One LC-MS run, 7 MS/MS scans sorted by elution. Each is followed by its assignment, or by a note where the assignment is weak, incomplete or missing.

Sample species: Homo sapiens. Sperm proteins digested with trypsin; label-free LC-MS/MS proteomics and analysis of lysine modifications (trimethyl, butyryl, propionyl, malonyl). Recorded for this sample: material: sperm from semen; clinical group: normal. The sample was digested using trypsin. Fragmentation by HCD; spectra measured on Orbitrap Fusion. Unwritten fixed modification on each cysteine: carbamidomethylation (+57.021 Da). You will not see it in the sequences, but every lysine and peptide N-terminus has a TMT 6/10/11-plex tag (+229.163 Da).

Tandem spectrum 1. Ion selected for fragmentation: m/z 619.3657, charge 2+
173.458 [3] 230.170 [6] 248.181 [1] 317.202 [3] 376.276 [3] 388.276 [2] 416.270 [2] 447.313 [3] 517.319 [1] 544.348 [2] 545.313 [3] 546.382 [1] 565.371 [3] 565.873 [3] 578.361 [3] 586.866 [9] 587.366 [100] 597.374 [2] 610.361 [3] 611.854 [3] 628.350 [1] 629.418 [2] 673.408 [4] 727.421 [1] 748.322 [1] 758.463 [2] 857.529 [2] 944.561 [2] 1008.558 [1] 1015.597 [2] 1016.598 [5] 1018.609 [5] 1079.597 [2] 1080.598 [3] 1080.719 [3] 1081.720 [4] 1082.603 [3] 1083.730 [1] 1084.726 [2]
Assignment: SVEM[Oxidation]VAK
Confidence in the match: 90%
Mods: oxidation on M4
Theoretical neutral mass: 1236.7154 Da
Fragment ions: 376.276 y1, 447.313 y2, 546.382 y3, 317.202 b1, 416.270 b2, 545.313 b3, 629.418 y4-CH4SO, 758.463 y5-CH4SO, 857.529 y6-CH4SO, 628.350 b4-CH4SO, 727.421 b5-CH4SO, 388.276 a2, 517.319 a3, 587.366 precursor-CH4SO++, 610.361 precursor-H2O++, 230.170 cleaved tag

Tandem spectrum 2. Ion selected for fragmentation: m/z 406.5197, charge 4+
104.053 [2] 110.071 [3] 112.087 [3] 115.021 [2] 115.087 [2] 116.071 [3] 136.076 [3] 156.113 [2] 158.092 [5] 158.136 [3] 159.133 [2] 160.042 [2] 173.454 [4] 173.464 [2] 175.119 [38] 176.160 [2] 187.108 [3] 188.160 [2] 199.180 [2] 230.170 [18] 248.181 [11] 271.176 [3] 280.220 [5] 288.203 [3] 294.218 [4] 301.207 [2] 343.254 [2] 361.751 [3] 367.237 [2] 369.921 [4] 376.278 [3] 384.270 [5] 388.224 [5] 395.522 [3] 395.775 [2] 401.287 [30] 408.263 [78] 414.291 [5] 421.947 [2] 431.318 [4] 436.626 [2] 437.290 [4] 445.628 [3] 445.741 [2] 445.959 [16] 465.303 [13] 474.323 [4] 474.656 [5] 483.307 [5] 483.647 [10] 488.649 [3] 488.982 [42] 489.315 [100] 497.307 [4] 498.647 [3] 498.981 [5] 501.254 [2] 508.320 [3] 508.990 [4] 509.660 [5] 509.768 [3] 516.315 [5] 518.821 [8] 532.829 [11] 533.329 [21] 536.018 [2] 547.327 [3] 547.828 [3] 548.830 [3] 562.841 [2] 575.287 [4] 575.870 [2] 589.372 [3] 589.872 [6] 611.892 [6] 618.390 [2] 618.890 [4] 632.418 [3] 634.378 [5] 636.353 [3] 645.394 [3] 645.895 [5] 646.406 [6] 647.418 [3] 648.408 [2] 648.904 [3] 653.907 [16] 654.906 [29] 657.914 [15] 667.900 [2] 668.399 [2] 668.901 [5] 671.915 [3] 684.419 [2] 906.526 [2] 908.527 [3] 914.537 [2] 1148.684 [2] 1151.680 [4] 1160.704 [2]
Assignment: KYKDIIR
Confidence in the match: 99%
Mods: only the fixed ones
Theoretical neutral mass: 1622.0488 Da
Fragment ions: 175.119 y1, 288.203 y2, 401.287 y3, 516.315 y4, 437.290 y5++, 518.821 y6++, 294.218 b1++, 369.921 b3+++, 611.892 b4++, 408.263 b4+++, 445.959 b5+++, 158.092 y1-NH3, 271.176 y2-NH3, 367.237 b2-NH3++, 636.353 internal-YKD, 112.087 immonium R-NH3, 136.076 immonium Y, 230.170 cleaved tag

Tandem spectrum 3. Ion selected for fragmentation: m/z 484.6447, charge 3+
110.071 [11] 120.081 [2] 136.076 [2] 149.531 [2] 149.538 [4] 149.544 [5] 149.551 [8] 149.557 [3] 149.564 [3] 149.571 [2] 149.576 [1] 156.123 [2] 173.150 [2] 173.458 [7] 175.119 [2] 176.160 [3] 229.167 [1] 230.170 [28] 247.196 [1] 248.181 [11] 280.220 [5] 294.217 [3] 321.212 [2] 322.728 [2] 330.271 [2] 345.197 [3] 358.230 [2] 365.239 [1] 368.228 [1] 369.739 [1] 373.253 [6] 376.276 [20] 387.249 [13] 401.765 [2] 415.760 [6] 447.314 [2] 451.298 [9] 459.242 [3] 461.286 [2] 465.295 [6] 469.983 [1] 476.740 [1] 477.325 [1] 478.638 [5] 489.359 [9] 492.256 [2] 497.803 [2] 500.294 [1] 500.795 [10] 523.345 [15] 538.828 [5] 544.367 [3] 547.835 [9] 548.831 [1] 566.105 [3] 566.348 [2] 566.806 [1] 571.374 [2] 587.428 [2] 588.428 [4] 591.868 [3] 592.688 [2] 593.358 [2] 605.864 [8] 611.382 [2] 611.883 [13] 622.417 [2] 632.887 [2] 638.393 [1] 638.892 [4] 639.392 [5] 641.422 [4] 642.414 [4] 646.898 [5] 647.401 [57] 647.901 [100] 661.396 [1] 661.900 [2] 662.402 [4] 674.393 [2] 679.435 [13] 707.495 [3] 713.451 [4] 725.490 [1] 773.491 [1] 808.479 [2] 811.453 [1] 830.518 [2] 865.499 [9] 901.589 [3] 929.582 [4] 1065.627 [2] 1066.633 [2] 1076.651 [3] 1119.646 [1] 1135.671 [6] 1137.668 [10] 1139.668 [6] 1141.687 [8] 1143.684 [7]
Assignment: KGEGVFK
Confidence in the match: 99%
Mods: only the fixed ones
Theoretical neutral mass: 1450.9116 Da
Fragment ions: 376.276 y1, 523.345 y2, 622.417 y3, 679.435 y4, 808.479 y5, 865.499 y6, 587.428 b1, 294.217 b1++, 322.728 b2++, 773.491 b3, 387.249 b3++, 830.518 b4, 415.760 b4++, 929.582 b5, 465.295 b5++, 1076.651 b6, 538.828 b6++, 662.402 y4-NH3, 901.589 a5, 478.638 precursor-H2O+++, 120.081 immonium F, 230.170 cleaved tag

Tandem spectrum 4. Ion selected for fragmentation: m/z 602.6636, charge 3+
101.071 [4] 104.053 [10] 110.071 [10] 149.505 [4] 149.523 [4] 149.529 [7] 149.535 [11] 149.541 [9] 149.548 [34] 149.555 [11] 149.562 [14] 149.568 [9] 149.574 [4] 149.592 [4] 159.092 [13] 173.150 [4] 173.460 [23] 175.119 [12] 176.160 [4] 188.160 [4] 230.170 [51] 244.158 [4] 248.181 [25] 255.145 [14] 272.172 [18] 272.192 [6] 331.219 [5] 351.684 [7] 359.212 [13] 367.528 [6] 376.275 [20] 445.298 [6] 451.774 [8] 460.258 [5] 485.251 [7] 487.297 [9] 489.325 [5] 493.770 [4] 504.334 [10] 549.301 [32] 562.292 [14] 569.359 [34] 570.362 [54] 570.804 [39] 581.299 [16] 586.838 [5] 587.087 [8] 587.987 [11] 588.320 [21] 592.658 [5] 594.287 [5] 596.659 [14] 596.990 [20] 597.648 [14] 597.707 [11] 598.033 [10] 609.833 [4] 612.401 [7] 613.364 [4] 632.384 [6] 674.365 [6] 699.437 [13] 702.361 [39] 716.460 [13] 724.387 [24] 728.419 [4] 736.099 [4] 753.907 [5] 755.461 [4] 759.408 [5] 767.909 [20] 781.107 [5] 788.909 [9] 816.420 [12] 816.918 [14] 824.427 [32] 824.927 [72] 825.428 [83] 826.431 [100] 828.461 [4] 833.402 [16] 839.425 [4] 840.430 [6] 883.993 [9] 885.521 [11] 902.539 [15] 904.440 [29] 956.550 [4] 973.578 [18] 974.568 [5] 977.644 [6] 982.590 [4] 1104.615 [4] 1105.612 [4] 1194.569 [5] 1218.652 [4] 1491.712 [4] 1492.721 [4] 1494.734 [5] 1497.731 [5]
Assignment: ETQNMAWSKPR
Confidence in the match: 99%
Mods: only the fixed ones
Theoretical neutral mass: 1804.9660 Da
Fragment ions: 175.119 y1, 272.172 y2, 716.460 y4, 902.539 y5, 451.774 y5++, 973.578 y6, 487.297 y6++, 1104.615 y7, 1218.652 y8, 609.833 y8++, 724.387 y10++, 359.212 b1, 460.258 b2, 588.320 b3, 702.361 b4, 833.402 b5, 904.440 b6, 767.909 b9++, 255.145 y2-NH3, 612.401 y3-NH3, 699.437 y4-NH3, 885.521 y5-NH3, 956.550 y6-NH3, 331.219 a1, 674.365 a4, 596.659 precursor-H2O+++, 596.990 precursor-NH3+++, 101.071 immonium Q, 104.053 immonium M, 159.092 immonium W, 230.170 cleaved tag, 1105.612 y7 isotope

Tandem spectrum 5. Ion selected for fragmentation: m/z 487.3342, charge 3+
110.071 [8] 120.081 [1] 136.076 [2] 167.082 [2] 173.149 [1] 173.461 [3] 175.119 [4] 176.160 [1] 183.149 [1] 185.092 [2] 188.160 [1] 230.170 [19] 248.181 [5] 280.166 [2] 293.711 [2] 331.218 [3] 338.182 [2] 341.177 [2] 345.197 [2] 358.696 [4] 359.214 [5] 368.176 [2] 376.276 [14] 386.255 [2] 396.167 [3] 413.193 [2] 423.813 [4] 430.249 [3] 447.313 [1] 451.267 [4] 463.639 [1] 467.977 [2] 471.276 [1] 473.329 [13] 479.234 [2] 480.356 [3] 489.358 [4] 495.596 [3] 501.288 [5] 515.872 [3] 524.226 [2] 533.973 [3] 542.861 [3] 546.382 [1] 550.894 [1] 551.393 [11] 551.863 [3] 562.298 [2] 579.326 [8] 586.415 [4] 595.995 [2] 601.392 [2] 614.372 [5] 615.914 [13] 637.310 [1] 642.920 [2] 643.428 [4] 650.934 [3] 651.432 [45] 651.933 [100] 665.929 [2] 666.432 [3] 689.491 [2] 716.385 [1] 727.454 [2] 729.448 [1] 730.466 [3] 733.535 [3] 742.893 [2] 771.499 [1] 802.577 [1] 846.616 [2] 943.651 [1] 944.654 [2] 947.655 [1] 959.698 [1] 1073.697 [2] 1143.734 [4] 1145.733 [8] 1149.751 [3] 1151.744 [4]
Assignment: EAAILKK
Confidence in the match: 80%
Runners-up: EAALLKK (prob. 20%)
Mass alone cannot separate the I and L versions.
Fragment ions (first sequence): 376.276 y1, 733.535 y2, 846.616 y3, 423.813 y3++, 959.698 y4, 480.356 y4++, 515.872 y5++, 551.393 y6++, 359.214 b1, 430.249 b2, 501.288 b3, 614.372 b4, 727.454 b5, 542.861 b6++, 331.218 a1, 230.170 cleaved tag

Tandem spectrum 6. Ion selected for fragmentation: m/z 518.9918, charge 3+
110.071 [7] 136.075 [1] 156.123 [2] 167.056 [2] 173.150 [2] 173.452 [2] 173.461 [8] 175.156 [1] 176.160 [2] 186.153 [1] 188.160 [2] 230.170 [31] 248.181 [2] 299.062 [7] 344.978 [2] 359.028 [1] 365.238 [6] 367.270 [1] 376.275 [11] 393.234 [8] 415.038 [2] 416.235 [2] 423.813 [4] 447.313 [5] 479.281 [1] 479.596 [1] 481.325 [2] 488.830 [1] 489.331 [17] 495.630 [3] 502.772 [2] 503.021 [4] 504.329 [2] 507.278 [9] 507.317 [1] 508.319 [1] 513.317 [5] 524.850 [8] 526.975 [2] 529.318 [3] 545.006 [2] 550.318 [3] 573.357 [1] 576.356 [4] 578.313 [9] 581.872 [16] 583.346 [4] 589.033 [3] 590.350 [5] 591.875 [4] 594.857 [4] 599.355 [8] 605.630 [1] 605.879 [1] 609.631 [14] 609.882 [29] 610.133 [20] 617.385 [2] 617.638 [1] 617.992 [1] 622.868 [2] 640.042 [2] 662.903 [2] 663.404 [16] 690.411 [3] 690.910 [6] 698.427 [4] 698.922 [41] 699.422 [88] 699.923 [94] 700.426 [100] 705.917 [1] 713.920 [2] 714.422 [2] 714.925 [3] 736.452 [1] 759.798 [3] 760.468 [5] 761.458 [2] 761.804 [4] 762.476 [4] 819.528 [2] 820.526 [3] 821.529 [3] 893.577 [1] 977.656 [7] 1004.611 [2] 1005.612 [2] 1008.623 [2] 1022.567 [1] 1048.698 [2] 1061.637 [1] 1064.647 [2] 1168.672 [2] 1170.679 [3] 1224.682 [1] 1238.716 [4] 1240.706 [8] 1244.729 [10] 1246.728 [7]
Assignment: YNAPFKK
Confidence in the match: 90%
Mods: only the fixed ones
Theoretical neutral mass: 1553.9538 Da
Fragment ions: 376.275 y1, 367.270 y2++, 977.656 y4, 489.331 y4++, 1048.698 y5, 524.850 y5++, 581.872 y6++, 393.234 b1, 507.278 b2, 578.313 b3, 590.350 b6++, 573.357 y6-NH3++, 365.238 a1, 479.281 a2, 550.318 a3, 513.317 precursor-NH3+++, 136.075 immonium Y, 230.170 cleaved tag

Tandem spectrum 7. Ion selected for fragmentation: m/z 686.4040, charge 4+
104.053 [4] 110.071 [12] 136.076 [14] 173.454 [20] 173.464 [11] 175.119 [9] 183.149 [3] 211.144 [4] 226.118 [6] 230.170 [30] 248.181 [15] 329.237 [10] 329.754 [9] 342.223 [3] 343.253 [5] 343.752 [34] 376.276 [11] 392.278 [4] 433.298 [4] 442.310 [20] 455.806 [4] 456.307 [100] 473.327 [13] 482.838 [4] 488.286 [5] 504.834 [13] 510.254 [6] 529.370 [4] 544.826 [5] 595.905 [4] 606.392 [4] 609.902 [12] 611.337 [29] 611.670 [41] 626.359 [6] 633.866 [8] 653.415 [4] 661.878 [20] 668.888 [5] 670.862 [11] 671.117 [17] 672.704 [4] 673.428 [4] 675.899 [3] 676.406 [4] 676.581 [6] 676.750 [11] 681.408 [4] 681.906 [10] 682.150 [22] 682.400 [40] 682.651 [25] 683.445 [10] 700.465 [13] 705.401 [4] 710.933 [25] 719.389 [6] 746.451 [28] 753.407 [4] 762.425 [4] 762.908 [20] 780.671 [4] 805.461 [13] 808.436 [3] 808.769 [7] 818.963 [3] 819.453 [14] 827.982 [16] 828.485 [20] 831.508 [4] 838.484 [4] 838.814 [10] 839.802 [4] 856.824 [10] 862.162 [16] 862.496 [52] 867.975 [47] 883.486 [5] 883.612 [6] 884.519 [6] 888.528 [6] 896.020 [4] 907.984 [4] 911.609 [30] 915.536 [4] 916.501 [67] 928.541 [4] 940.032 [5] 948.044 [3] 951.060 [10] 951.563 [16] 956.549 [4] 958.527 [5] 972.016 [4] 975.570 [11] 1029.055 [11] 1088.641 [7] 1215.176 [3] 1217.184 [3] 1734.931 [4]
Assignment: VKPQPPLSDAYLSGMPAKR
Confidence in the match: 99%
Mods: only the fixed ones
Theoretical neutral mass: 2741.5871 Da
Fragment ions: 175.119 y1, 700.465 y4, 831.508 y5, 888.528 y6, 975.570 y7, 488.286 y7++, 1088.641 y8, 544.826 y8++, 626.359 y9++, 661.878 y10++, 719.389 y11++, 762.908 y12++, 819.453 y13++, 1734.931 y14, 867.975 y14++, 916.501 y15++, 611.337 y15+++, 1029.055 y17++, 805.461 y18+++, 329.237 b1, 343.752 b2++, 392.278 b3++, 911.609 b4, 456.307 b4++, 504.834 b5++, 609.902 b7++, 653.415 b8++, 710.933 b9++, 746.451 b10++, 827.982 b11++, 884.519 b12++, 956.549 b14++, 856.824 b18+++, 683.445 y4-NH3, 342.223 y4-NH3++, 958.527 y7-NH3, 907.984 y15-NH3++, 972.016 y16-NH3++, 948.044 b14-NH3++, 883.612 a4, 681.906 precursor-H2O++++, 682.150 precursor-NH3++++, 183.149 internal-PL-CO, 211.144 internal-PL, 226.118 internal-PQ, 510.254 internal-PPLSD, 104.053 immonium M, 136.076 immonium Y, 230.170 cleaved tag, 611.670 y15+++ isotope, 682.400 precursor-NH3++++ isotope, 682.651 precursor-NH3++++ 2nd isotope, 828.485 b11++ isotope